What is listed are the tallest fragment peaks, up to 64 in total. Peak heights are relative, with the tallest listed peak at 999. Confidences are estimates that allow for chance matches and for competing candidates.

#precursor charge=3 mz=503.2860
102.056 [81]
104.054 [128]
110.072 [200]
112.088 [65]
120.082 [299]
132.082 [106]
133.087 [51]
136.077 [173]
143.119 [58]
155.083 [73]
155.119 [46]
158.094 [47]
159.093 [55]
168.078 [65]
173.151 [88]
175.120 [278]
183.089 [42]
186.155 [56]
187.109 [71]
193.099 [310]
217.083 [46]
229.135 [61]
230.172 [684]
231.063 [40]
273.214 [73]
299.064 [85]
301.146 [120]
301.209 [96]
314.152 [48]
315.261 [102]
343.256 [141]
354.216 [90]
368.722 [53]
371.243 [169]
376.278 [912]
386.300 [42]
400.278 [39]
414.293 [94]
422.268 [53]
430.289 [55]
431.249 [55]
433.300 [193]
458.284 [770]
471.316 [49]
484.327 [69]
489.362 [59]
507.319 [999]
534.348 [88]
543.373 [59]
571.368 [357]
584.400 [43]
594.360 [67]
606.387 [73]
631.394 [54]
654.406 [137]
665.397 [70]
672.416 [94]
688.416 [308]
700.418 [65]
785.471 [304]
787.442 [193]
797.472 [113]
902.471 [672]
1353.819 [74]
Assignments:
mz,ion
376.278,y_1
507.319,y_2
606.387,y_3
343.256,b_1
458.284,b_2
571.368,b_3
672.416,b_4
787.442,b_5
902.471,b_6
654.406,b_4-H2O
315.261,a_1
430.289,a_2
543.373,a_3
217.083,TD internal
231.063,DD internal
104.054,imm(M)
230.172,cleaved tag
Call: [+229.1629]-IDITDDVMK[+229.1629] (99%)
Mods: a TMT 6/10/11-plex tag on the N-terminus and a TMT 6/10/11-plex tag on K9; Elemental formula: C60[13C]8H116N12[15N]2O21S; Mass error: -0.5 ppm; Matched intensity: 53%; Backbone bonds with an ion: 8 of 8; Organism: Cupriavidus necator; Observed mass: 1506.836 Da; Order not fixed by the main ion series: none

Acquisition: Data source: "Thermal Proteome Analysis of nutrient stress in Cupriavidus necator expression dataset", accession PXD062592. The biological material was derived from Cupriavidus necator H16. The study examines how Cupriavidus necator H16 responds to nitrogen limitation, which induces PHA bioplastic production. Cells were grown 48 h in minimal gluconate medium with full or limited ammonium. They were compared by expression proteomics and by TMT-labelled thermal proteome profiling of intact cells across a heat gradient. Sample details: strain: H16; material: cells. The proteins were cleaved with trypsin. Measurements were performed with Q Exactive as the instrument. Processing: isotope clusters collapsed and converted to charge 1; other peaks left as measured.